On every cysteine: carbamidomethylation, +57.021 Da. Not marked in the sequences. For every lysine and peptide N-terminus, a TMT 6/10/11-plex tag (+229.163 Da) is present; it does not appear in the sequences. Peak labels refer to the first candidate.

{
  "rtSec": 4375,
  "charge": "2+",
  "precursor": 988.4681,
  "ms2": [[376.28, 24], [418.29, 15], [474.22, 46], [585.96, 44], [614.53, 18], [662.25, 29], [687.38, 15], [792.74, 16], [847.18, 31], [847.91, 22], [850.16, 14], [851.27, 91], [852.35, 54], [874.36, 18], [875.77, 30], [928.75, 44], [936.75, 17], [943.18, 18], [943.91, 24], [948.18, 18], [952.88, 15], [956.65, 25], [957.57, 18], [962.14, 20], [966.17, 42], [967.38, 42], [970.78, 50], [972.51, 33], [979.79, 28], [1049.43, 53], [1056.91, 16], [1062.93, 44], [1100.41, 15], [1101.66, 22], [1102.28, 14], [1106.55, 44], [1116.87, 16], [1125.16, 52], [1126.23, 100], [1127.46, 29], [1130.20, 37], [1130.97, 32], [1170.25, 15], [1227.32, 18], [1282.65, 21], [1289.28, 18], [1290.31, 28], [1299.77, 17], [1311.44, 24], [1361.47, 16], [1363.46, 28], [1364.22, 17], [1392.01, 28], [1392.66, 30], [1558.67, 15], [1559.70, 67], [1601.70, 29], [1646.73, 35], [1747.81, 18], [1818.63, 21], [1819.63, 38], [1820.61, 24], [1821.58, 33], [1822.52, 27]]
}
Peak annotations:
y1: 376.28
b5: 687.38
b6: 850.16
y4: 851.27
y4 isotope: 852.35
y5-18: 948.18
y5: 966.17
b8: 1125.16
y6: 1126.23
y7: 1289.28
y10: 1558.67
Peptide call: TSPTAYCDCWEK (0.99)
Molecular formula: C80[13C]8H132N18[15N]2O27S2 | Calculated monoisotopic mass: 1974.9221 Da | Matched intensity: 23% | Protein: E3 ubiquitin-protein ligase UBR5 (UBR5, O95071) | Protein's organism: Homo sapiens | Observed mass: 1974.922 Da | Residues the ladder does not order: T1-S2, P3-A5, C9-E11

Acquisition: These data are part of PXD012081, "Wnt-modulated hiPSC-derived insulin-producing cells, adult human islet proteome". Species sampled: Homo sapiens. Recorded for this sample: run type: fraction series; material: hiPSC-derived pancreatic endocrine cells and adult pancreatic islets (mixed in TMT pool); extract: basic pH reversed-phase peptide fraction. Protease for the digest: trypsin. Instrument: Orbitrap Fusion; fragmentation: CID. Fragment masses are of low resolution, good to about 0.5 m/z.